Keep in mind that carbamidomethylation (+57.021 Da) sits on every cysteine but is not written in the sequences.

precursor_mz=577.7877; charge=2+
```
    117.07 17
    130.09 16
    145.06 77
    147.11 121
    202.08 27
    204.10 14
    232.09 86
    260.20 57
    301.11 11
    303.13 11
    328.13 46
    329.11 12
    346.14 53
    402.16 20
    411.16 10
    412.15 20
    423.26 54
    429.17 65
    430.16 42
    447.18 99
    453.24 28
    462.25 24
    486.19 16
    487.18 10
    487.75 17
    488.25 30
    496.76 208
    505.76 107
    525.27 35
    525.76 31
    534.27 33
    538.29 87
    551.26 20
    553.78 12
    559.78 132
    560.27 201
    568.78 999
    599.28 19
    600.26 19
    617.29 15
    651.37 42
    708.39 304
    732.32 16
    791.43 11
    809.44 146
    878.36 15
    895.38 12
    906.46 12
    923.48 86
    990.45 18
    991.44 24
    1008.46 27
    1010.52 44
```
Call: SGSNTGLDYIK, probability 0.99
Modifications: none
Molecular formula: C49H79N13O19
Calculated mass: 1153.5615 Da
Precursor error: -0.6 ppm
Intensity explained: 87%
Backbone bonds with an ion: 10 of 10
Neutral mass: 1153.561 Da
Order taken from the database: none
Peak identities:
```
    117.07 17 "a2"
    130.09 16 "y1-17"
    145.06 77 "b2"
    147.11 121 "y1"
    202.08 27 "SN internal"
    204.10 14 "a3"
    232.09 86 "b3"
    260.20 57 "y2"
    301.11 11 "?"
    303.13 11 "SNT internal"
    328.13 46 "b4-18"
    329.11 12 "b4-17"
    346.14 53 "b4"
    402.16 20 "?"
    411.16 10 "?"
    412.15 20 "?"
    423.26 54 "y3"
    429.17 65 "b5-18"
    430.16 42 "b5-17"
    447.18 99 "b5"
    453.24 28 "y8-18^2+"
    462.25 24 "y8^2+"
    486.19 16 "b6-18"
    487.18 10 "b6-17"
    487.75 17 "?"
    488.25 30 "?"
    496.76 208 "y9-18^2+"
    505.76 107 "y9^2+"
    525.27 35 "y10-18^2+"
    525.76 31 "y10-17^2+"
    534.27 33 "y10^2+"
    538.29 87 "y4"
    551.26 20 "?"
    553.78 12 "?"
    559.78 132 "?"
    560.27 201 "?"
    568.78 999 "precursor-18^2+"
    599.28 19 "b7-18"
    600.26 19 "b7-17"
    617.29 15 "b7"
    651.37 42 "y5"
    708.39 304 "y6"
    732.32 16 "b8"
    791.43 11 "y7-18"
    809.44 146 "y7"
    878.36 15 "b9-17"
    895.38 12 "b9"
    906.46 12 "y8-17"
    923.48 86 "y8"
    990.45 18 "b10-18"
    991.44 24 "b10-17"
    1008.46 27 "b10"
    1010.52 44 "y9"
```

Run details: Fragmentation = HCD. Origin: chemical peptide synthesis.